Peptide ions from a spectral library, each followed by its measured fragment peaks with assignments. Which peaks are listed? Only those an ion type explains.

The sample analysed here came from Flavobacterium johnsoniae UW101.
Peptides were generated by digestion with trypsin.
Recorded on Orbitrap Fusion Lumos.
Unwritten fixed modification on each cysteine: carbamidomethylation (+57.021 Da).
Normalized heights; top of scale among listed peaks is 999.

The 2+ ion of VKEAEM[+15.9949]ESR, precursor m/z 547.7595
228.170 143 b2
262.151 181 y2
357.212 163 b3
466.225 168 y8-CH4SO²⁺
498.226 498 y8²⁺
538.226 183 y4
674.311 326 y6-CH4SO
738.307 348 y6
803.351 999 y7-CH4SO
849.334 144 y7-H2O
867.350 972 y7
Confidence in the match: very strong

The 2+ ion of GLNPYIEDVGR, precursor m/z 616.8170
136.075 42 Y immonium
143.117 250 a2
171.112 169 b2
175.119 30 y1
184.108 23 int. NP-CO
212.102 28 int. NP
228.133 23 int. LN
232.140 28 y2
233.128 122 int. PY-CO
261.123 111 int. PY
285.156 75 b3
331.209 192 y3
374.208 22 int. PYI
375.166 40 int. NPY
446.236 75 y4
474.743 210 y8²⁺
528.244 29 b5-NH3
531.764 23 y9²⁺
557.270 22 y5-H2O
575.278 260 y5
688.362 417 y6
851.425 291 y7
931.458 26 y8-NH3
948.477 999 y8
1045.497 17 y9-NH3
1062.520 79 y9
Confidence in the match: very strong

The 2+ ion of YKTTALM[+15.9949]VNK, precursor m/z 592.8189
129.102 999 y1-H2O
130.086 30 y1-NH3
136.075 171 Y immonium
147.112 91 y1
261.155 95 y2
292.165 221 b2
691.380 63 y6
728.428 71 y7-CH4SO
792.429 74 y7
829.476 192 y8-CH4SO
893.473 324 y8
Confidence in the match: very strong

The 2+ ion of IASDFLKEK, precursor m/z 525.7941
120.080 151 F immonium
129.102 369 y1-H2O
130.085 97 y1-NH3
147.112 162 y1
157.133 744 a2
185.128 460 b2
350.133 250 int. SDF
404.249 186 y3
433.733 130 y7²⁺
517.334 132 y4
866.460 999 y7
937.498 738 y8
Confidence in the match: very strong

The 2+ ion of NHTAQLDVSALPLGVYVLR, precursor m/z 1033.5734
175.119 106 y1
224.114 71 a2
235.083 340 b2-NH3
239.114 68 int. HT
252.109 999 b2
268.166 27 int. PLG
288.204 35 y2
335.146 122 b3-H2O
336.130 151 b3-NH3
353.157 238 b3
367.234 34 int. PLGV
406.184 137 b4-H2O
424.194 156 b4
524.257 35 a5
534.242 38 b5-H2O
535.227 85 b5-NH3
550.334 71 y4
552.253 170 b5
648.313 48 b6-NH3
665.338 119 b6
706.425 74 y6
762.352 36 b7-H2O
763.338 53 b7-NH3
780.363 142 b7
819.510 29 y7
861.420 29 b8-H2O
862.409 55 b8-NH3
879.432 74 b8
899.538 76 y8-NH3
916.562 701 y8
966.465 34 b9
968.044 44 y18-NH3²⁺
1019.493 53 b10-H2O
1024.564 33 prec-H2O²⁺
1029.646 205 y9
1037.503 48 b10
1100.682 237 y10
1133.559 36 b11-NH3
1150.585 86 b11
1187.714 620 y11
1286.782 557 y12
1384.792 28 y13-NH3
1401.809 598 y13
1514.893 423 y14
1624.938 51 y15-H2O
1625.933 113 y15-NH3
1642.953 223 y15
1713.988 374 y16
1797.026 68 y17-H2O
1798.022 83 y17-NH3
1815.035 297 y17
Confidence in the match: very strong